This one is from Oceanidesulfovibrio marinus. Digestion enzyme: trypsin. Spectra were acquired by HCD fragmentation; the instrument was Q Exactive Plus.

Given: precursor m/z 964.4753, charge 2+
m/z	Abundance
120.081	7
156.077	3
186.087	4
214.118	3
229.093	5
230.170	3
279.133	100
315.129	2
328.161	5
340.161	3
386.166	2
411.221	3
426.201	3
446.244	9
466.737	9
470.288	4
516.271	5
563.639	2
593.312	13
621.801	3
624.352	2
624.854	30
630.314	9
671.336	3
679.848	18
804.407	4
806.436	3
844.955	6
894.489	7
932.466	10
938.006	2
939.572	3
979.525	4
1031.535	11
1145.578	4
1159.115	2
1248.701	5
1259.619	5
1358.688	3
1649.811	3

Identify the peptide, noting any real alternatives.
1) [TMT6plex]-TDFPNQVNNVSGFPY (0.99)

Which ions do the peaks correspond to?
120.081 = imm(F), 214.118 = internal VN, 229.093 = internal NN, 230.170 = tag ion, 279.133 = y2+, 328.161 = internal VNN, 340.161 = internal PNQ, 426.201 = y3+, 446.244 = b2+, 593.312 = b3+, 804.407 = b5+, 932.466 = b6+, 1031.535 = b7+, 1145.578 = b8+, 1259.619 = b9+, 1358.688 = b10+, 1649.811 = b13+

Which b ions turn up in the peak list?
b2, b3, b5, b6, b7, b8, b9, b10 and b13.

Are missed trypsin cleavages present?
Zero.